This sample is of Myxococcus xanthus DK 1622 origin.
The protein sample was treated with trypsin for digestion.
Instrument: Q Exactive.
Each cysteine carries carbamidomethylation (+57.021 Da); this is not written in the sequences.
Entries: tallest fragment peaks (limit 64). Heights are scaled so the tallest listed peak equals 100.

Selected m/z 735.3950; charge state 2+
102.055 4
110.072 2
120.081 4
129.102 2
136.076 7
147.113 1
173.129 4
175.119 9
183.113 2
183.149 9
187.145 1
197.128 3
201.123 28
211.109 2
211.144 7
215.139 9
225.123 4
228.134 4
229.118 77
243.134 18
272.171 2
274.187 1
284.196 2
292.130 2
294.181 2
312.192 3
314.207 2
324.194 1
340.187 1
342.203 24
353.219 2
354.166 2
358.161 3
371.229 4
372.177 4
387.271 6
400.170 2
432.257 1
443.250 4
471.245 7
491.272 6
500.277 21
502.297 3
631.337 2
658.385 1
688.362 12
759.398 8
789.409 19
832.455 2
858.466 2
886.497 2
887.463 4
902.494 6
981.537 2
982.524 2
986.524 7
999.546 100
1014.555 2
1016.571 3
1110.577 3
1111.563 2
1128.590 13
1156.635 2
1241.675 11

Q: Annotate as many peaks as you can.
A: y1 +R 175.119, y2 +V 274.187, y3 +L 387.271, y4 +D 502.297, y5 +E 631.337, y6 +G 688.362, y7 +T 789.409, y8 +L 902.494, y9 +P 999.546, y9^2 500.277, y10 +E 1128.590, y11 +L 1241.675, b2 +VE 229.118, b3 +L 342.203, b4 +E 471.245, y9-18 981.537, y9-17 982.524, y9-18^2 491.272, y10-18 1110.577, y10-17 1111.563, b2-18 211.109, b3-18 324.194, a2 201.123, a3 314.207, a4 443.250, internal-PL-28 183.149, internal-LT-28 187.145, internal-LT-18 197.128, internal-PL 211.144, internal-LT 215.139, internal-EL-18 225.123, internal-EL 243.134, internal-PLT-18 294.181, internal-PLT 312.192, internal-LEP 340.187, internal-ELE-18 354.166, internal-EDL 358.161, internal-ELE 372.177, immonium E 102.055

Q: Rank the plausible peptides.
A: VELEPLTGEDLVR
How sure: very high
Other candidates: none in contention